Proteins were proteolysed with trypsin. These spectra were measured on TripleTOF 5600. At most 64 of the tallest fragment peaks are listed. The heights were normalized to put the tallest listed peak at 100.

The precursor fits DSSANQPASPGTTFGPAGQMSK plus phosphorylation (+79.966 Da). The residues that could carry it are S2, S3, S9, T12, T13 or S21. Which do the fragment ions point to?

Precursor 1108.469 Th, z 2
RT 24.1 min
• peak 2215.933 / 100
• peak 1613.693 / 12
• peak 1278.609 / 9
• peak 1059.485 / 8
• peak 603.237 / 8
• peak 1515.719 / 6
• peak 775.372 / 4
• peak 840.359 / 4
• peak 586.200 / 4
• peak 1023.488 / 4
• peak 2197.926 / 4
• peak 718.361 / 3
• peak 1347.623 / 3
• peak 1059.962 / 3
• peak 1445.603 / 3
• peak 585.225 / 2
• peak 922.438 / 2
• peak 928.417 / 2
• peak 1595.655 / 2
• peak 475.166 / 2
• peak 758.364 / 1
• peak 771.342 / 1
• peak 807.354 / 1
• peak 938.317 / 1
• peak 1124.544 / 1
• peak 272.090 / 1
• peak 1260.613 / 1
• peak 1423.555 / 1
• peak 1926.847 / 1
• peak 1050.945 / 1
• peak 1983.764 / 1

The modified site is S9, giving DSSANQPAS(+79.97)PGTTFGPAGQMSK. b(9) at 938.317, y(11) at 1124.544 and y(13) at 1278.609: consistent with S9, not with T12. The site that agrees with b(9) at 938.317, y(10) at 1023.488 and y(13) at 1278.609 is S9 and not T13. b(6) at 603.237, y(14) at 1445.603 and y(16) at 1613.693 can be matched with the modification on S9, but not with it on S3.

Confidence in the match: 99%
Fragment ions: 718.361 [y(7)]; 775.372 [y(8)]; 922.438 [y(9)]; 1023.488 [y(10)]; 1124.544 [y(11)]; 1278.609 [y(13)]; 1445.603 [y(14)]; 1613.693 [y(16)]; 807.354 [y(16)^2]; 928.417 [y(18)^2]; 1926.847 [y(19)]; 1050.945 [y(21)^2]; 603.237 [b(6)]; 771.342 [b(8)]; 938.317 [b(9)]; 1595.655 [b(16)]; 758.364 [y(8)-NH3]; 1260.613 [y(13)-H2O]; 1347.623 [y(14)-H3PO4]; 1515.719 [y(16)-H3PO4]; 272.090 [b(3)-H2O]; 585.225 [b(6)-H2O]; 586.200 [b(6)-NH3]; 840.359 [b(9)-H3PO4]; 1423.555 [b(14)-H2O]; 1059.485 [parent-H3PO4^2]; 2215.933 [parent]